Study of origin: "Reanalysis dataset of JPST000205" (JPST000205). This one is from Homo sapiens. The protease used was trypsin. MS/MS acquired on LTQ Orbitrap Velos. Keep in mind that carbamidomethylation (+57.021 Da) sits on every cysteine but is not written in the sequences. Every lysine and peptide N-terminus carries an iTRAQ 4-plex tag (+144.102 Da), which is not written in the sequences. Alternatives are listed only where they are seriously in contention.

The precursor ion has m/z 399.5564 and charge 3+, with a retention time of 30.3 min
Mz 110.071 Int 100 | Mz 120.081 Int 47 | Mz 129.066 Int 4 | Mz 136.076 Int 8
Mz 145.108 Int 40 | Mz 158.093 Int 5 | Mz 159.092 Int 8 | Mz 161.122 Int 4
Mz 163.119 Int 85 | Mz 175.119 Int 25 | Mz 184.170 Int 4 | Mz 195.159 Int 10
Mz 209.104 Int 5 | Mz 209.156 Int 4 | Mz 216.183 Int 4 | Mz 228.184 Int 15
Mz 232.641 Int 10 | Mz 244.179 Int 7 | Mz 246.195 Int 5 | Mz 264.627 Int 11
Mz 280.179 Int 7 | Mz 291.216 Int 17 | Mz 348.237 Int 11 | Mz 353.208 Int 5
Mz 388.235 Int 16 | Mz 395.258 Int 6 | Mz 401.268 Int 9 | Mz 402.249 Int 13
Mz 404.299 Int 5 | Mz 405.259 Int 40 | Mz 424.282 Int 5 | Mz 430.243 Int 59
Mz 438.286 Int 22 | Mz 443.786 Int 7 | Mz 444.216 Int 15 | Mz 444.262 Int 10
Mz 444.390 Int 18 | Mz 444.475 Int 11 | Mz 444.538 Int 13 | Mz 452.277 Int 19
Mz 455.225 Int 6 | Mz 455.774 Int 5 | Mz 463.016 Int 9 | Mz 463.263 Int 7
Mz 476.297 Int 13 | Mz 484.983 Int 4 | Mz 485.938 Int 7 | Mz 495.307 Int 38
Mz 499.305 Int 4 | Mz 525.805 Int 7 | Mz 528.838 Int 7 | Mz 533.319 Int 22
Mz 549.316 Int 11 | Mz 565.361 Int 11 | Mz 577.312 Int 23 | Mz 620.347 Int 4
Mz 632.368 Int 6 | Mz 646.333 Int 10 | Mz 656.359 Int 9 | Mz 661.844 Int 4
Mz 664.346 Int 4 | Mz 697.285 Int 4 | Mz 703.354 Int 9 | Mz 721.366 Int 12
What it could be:
- VGEFSGANK | confident, 99%
PTMs: only the fixed ones
Elemental formula: C47[13C]6H85N13[15N]2O16
Monoisotopic mass: 1195.6441 Da
Precursor mass error: +2.8 ppm
Share of listed intensity explained: 33%
Backbone bonds with an ion: 7 of 8
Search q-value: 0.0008
From protein: Thioredoxin (TXN, P10599)
Residues: 86-94
Taxon: Homo sapiens
Measured neutral mass: 1195.647 Da
Order taken from the database: G2-E3
Interpreted peaks: {"imm. F": 120.081, "a1": 216.183, "b1": 244.179, "y1": 291.216, "y2-NH3": 388.235, "a3": 402.249, "y2": 405.259, "b3": 430.243, "y3": 476.297, "y4": 533.319, "a4": 549.316, "b4": 577.312, "y5": 620.347, "b5-H2O": 646.333, "b5": 664.346, "b6-H2O": 703.354, "b6": 721.366}